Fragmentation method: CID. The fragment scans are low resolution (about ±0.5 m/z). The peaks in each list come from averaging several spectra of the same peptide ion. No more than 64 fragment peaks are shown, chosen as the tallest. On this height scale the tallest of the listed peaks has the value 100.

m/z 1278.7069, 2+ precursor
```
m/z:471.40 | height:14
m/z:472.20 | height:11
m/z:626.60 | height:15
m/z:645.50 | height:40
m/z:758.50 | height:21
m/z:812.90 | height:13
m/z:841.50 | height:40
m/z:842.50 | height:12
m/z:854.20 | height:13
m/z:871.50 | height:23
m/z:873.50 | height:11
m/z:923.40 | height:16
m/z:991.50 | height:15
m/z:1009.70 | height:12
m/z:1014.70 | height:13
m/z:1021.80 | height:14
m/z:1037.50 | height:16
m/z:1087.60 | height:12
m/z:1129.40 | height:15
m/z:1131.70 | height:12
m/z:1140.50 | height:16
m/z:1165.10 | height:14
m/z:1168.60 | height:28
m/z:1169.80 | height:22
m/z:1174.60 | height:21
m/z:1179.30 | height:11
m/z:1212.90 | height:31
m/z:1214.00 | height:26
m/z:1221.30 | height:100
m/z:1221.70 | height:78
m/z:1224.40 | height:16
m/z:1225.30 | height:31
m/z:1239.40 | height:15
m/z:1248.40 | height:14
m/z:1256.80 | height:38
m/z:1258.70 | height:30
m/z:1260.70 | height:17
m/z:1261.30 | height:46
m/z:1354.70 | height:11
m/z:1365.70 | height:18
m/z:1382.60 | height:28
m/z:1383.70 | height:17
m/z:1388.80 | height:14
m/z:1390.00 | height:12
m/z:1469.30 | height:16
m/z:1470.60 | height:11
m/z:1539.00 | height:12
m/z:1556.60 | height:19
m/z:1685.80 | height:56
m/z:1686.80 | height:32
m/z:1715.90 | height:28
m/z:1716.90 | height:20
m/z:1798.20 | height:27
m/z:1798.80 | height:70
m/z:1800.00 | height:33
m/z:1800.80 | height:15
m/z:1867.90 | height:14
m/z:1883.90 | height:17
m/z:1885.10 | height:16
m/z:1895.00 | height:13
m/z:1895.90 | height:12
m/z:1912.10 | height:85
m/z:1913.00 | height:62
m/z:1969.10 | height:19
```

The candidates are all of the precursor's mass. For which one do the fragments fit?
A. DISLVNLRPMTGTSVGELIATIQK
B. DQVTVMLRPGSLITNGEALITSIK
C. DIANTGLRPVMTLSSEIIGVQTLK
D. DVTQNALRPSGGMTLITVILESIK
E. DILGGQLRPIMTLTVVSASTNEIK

Best fit: C
Counting the matched b and y ions gives 4 for A, 3 for B, 21 for C, 1 for D and 4 for E.

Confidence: near certain
Matched peaks: y6 at 645.50, y7 at 758.50, b8 at 841.50, b8 iso1 at 842.50, y8 at 871.50, y19 2+ at 1021.80, b10 at 1037.50, y10 at 1087.60, y21 2+ at 1129.40, a11 at 1140.50, b11 at 1168.60, y11 at 1174.60, y23 2+ at 1221.30, a13 at 1354.70, b13-NH3 at 1365.70, b13 at 1382.60, b13 iso1 at 1383.70, y13 at 1388.80, y13 iso1 at 1390.00, b15 at 1556.60, b16 at 1685.80, b16 iso1 at 1686.80, y16 at 1715.90, y16 iso1 at 1716.90, b17 at 1798.80, b17 iso1 at 1800.00, b18-NH3 at 1895.00, b18-NH3 iso1 at 1895.90, b18 at 1912.10, b18 iso1 at 1913.00, b19 at 1969.10